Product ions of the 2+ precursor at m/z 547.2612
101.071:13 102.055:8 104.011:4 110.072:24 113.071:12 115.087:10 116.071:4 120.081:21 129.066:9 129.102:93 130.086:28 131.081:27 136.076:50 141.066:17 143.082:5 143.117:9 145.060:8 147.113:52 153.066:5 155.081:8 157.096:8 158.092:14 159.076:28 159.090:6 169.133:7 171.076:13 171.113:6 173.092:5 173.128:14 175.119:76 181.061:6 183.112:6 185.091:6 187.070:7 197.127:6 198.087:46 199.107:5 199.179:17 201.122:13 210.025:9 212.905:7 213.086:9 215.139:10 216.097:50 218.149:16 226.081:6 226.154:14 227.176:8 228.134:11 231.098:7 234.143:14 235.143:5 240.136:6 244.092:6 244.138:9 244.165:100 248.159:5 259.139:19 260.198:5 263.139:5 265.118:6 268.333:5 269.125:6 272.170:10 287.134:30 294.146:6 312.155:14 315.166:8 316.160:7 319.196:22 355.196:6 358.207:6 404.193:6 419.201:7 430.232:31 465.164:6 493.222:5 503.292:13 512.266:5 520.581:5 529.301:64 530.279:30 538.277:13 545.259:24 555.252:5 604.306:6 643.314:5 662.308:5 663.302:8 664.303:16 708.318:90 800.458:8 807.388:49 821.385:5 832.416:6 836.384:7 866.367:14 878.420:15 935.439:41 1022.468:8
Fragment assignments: y1 147.113 | y2 244.165 | y4 430.232 | y5 545.259 | y6 708.318 | y7 807.388 | y7^2+ 404.193 | y8 878.420 | y9 935.439 | y10 1022.468 | b2 159.076 | b3 216.097 | b4 287.134 | b7 664.303 | y1-H2O 129.102 | y1-NH3 130.086 | y2-H2O 226.154 | y3-H2O 355.196 | b2-H2O 141.066 | b3-H2O 198.087 | b4-H2O 269.125 | a2 131.081 | a4 259.139 | GA-CO internal 101.071 | GA internal 129.066 | AV-CO internal 143.117 | SG internal 145.060 | AV internal 171.113 | GE internal 187.070 | GAV internal 228.134 | VY-CO internal 235.143 | VY internal 263.139 | SGAV internal 315.166 | YN(+0.98)GE internal 465.164 | E immonium 102.055 | Y immonium 136.076
Interpretation: ASGAVYN(+0.98)GEPK - 0.99
Mods: deamidation on N7
Calculated monoisotopic mass: 1092.5088 Da
Bond coverage: 9 of 10
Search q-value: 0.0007
Protein match: Sphingosine-1-phosphate lyase 1 (Sgpl1, Q8R0X7)
Observed mass: 1092.508 Da

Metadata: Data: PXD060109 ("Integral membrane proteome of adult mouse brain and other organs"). Organism of origin: Mus musculus. Peptides were generated by digestion with trypsin.